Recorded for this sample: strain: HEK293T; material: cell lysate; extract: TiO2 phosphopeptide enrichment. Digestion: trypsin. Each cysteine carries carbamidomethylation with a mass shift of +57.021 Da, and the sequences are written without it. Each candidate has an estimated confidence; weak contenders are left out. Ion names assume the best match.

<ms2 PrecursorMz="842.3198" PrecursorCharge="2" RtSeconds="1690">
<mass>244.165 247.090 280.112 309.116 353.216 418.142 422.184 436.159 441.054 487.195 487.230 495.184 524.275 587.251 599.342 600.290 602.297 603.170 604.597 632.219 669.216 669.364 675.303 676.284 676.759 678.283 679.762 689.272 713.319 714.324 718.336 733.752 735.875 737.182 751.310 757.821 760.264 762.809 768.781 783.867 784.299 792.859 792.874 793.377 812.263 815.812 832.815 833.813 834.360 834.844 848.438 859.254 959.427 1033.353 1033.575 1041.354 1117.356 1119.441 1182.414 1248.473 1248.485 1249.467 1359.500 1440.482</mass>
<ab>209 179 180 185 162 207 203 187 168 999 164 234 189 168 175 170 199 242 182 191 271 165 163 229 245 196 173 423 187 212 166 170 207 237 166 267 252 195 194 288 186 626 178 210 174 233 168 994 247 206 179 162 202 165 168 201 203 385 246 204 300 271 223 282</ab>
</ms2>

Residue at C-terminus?
K (lysine).

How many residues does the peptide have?
The peptide is 12 residues long.

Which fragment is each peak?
{"y2": 244.165, "a2": 280.112, "int CQE": 418.142, "b3": 436.159, "y3": 487.195, "y4": 600.290, "y10-H2O^2+": 679.762, "y11-NH3^2+": 760.264, "y11^2+": 768.781, "precursor-NH3^2+": 833.813, "y8": 1119.441, "y9": 1248.473, "y9 13C": 1249.467, "y10-NH3": 1359.500, "b10": 1440.482}

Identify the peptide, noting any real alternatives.
FCQECNNMLY[Phospho]PK
Match confidence: 99%
Could also be: none in contention

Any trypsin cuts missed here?
Zero.

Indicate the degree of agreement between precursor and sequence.
The calculated value is m/z 842.3219, and the resulting error is -2.5 ppm.